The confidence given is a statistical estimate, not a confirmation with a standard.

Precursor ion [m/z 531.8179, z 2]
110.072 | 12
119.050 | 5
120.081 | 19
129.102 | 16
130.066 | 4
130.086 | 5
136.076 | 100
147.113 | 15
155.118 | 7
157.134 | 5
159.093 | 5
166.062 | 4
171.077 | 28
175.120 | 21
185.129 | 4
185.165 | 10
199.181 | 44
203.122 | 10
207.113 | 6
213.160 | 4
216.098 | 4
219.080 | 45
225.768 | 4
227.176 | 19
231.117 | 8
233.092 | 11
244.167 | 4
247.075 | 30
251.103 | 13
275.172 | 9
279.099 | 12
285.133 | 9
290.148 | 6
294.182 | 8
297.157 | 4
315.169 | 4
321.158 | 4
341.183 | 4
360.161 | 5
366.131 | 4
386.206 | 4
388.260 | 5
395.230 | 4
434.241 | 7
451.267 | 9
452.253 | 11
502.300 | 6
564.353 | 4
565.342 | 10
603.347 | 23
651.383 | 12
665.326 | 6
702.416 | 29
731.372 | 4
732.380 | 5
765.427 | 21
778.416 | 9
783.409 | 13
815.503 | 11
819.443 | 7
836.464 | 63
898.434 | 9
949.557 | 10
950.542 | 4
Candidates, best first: {"LLANSIIYR": "firm"}
Molecular formula: C49H83N13O13; Error: -2.0 ppm; Backbone bonds with an ion: 7 of 8; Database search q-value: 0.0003; Residues the ladder does not order: I7-Y8
Peak labels:
110.072 | 12 <unknown>
119.050 | 5 <unknown>
120.081 | 19 <unknown>
129.102 | 16 <unknown>
130.066 | 4 <unknown>
130.086 | 5 <unknown>
136.076 | 100 <immonium Y>
147.113 | 15 <unknown>
155.118 | 7 <unknown>
157.134 | 5 <unknown>
159.093 | 5 <unknown>
166.062 | 4 <unknown>
171.077 | 28 <unknown>
175.120 | 21 <y1>
185.129 | 4 <unknown>
185.165 | 10 <unknown>
199.181 | 44 <a2>
203.122 | 10 <unknown>
207.113 | 6 <unknown>
213.160 | 4 <unknown>
216.098 | 4 <unknown>
219.080 | 45 <unknown>
225.768 | 4 <unknown>
227.176 | 19 <b2>
231.117 | 8 <unknown>
233.092 | 11 <unknown>
244.167 | 4 <unknown>
247.075 | 30 <unknown>
251.103 | 13 <unknown>
275.172 | 9 <unknown>
279.099 | 12 <unknown>
285.133 | 9 <unknown>
290.148 | 6 <unknown>
294.182 | 8 <unknown>
297.157 | 4 <int(NSI-H2O)>
315.169 | 4 <int(NSI)>
321.158 | 4 <y2-NH3>
341.183 | 4 <unknown>
360.161 | 5 <unknown>
366.131 | 4 <unknown>
386.206 | 4 <int(LANS)>
388.260 | 5 <unknown>
395.230 | 4 <b4-NH3>
434.241 | 7 <y3-NH3>
451.267 | 9 <y3>
452.253 | 11 <unknown>
502.300 | 6 <unknown>
564.353 | 4 <y4>
565.342 | 10 <unknown>
603.347 | 23 <unknown>
651.383 | 12 <y5>
665.326 | 6 <unknown>
702.416 | 29 <unknown>
731.372 | 4 <unknown>
732.380 | 5 <unknown>
765.427 | 21 <y6>
778.416 | 9 <unknown>
783.409 | 13 <unknown>
815.503 | 11 <unknown>
819.443 | 7 <y7-NH3>
836.464 | 63 <y7>
898.434 | 9 <unknown>
949.557 | 10 <y8>
950.542 | 4 <unknown>
Likely interfering peptide: YDSMLGTFK, charge 2, m/z 531.25; its peaks: y1 147.113, b2 279.099, y2 294.182, b3 366.131, y4 452.253, y7 783.409, y8 898.434

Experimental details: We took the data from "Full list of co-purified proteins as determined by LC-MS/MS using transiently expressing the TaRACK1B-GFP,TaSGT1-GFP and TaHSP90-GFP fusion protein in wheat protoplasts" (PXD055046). Sample organism: Triticum aestivum. Recorded for this sample: material: protoplasts; genotype: transient expression of TaSGT1-GFP; treatment: bait TaSGT1-GFP; time: 16 h after transfection; extract: immunoprecipitation eluate. Proteins were digested with trypsin. Peptides were fragmented with HCD.